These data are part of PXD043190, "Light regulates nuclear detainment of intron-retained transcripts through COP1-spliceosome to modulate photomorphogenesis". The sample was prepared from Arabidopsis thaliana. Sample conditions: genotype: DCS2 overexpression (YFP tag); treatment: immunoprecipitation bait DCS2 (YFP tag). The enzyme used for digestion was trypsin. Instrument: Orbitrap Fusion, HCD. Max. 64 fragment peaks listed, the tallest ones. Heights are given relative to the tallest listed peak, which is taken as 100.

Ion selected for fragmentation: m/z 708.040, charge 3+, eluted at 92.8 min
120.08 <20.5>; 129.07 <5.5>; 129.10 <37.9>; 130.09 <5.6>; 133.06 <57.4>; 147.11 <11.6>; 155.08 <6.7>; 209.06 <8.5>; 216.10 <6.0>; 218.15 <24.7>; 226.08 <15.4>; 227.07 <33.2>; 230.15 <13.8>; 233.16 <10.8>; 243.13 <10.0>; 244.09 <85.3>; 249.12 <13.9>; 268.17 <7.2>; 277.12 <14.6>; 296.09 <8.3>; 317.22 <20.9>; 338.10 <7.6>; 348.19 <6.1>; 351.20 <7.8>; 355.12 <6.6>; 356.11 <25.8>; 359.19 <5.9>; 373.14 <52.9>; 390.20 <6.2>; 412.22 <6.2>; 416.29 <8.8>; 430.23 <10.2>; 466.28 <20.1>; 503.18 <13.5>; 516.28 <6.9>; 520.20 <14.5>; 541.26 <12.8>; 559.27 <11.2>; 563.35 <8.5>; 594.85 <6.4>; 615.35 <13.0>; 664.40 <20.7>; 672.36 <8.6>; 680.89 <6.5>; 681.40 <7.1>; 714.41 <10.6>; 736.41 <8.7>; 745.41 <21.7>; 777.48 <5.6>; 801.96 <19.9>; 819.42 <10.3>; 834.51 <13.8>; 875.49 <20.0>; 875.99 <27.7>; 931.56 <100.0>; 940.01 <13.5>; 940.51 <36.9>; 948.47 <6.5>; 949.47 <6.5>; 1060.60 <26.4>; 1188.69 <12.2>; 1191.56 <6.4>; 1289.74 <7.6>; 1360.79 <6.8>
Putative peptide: DQEFIEATKEPGITFVVAK
P(correct): 0.99
Modified residues: none; Monoisotopic mass: 2121.0994 Da; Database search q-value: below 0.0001; Order not shown by the fragments: D1-Q2
Annotation: [(120.08, "immonium F"), (129.10, "y1-H2O"), (130.09, "y1-NH3"), (147.11, "y1"), (155.08, "int(PG)"), (216.10, "a2"), (218.15, "y2"), (226.08, "b2-H2O"), (227.07, "b2-NH3"), (230.15, "int(TK)"), (243.13, "int(IE)"), (244.09, "b2"), (249.12, "int(TF)"), (268.17, "int(PGI)"), (277.12, "int(EF)"), (317.22, "y3"), (348.19, "int(TFV)"), (355.12, "b3-H2O"), (356.11, "b3-NH3"), (359.19, "int(TKE)"), (373.14, "b3"), (390.20, "int(EFI)"), (412.22, "int(KEPG)"), (416.29, "y4"), (430.23, "int(EATK)"), (466.28, "y9 2+"), (503.18, "b4-NH3"), (516.28, "int(PGITF)"), (520.20, "b4"), (563.35, "y5"), (594.85, "y11 2+"), (615.35, "int(PGITFV)"), (664.40, "y6"), (680.89, "y13 2+"), (681.40, "y13 2+ isotope"), (736.41, "y14-H2O 2+"), (745.41, "y14 2+"), (777.48, "y7"), (801.96, "y15 2+"), (834.51, "y8"), (875.49, "y16 2+"), (875.99, "y16 2+ isotope"), (931.56, "y9"), (940.01, "y17 2+"), (1060.60, "y10"), (1188.69, "y11"), (1191.56, "b10"), (1289.74, "y12"), (1360.79, "y13")]